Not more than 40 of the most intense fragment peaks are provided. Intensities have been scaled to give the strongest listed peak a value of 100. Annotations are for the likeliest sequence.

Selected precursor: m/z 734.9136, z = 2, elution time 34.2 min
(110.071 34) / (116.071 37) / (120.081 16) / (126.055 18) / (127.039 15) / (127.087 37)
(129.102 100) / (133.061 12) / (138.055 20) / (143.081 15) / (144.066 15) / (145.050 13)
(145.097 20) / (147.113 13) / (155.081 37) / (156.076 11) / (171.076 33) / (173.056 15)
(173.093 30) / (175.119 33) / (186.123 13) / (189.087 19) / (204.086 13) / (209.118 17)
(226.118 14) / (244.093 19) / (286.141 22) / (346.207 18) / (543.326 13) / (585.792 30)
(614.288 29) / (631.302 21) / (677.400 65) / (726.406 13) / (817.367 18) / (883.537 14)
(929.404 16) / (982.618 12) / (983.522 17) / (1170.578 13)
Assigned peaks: 175.119 y1 | 244.093 b2 | 543.326 y5 | 677.400 y12^2+ | 726.406 prec-17^2+ | 883.537 y8 | 983.522 b9
Best hit: DQSRVLNLGPITR, 99%
Modified residues: none; Calculated monoisotopic mass: 1467.8158 Da; Precursor error: -2.1 ppm; Bonds covered: 6 of 12; Measured neutral mass: 1467.813 Da; Residues the ladder does not order: S3-V5, L6-L8, P10-T12

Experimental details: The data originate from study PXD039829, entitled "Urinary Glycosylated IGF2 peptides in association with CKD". Biological source: Homo sapiens. Sample details: material: urine; method: CE-MS/MS, Orbitrap Velos, positive mode, HCD. These peptides were analyzed without prior protease digestion.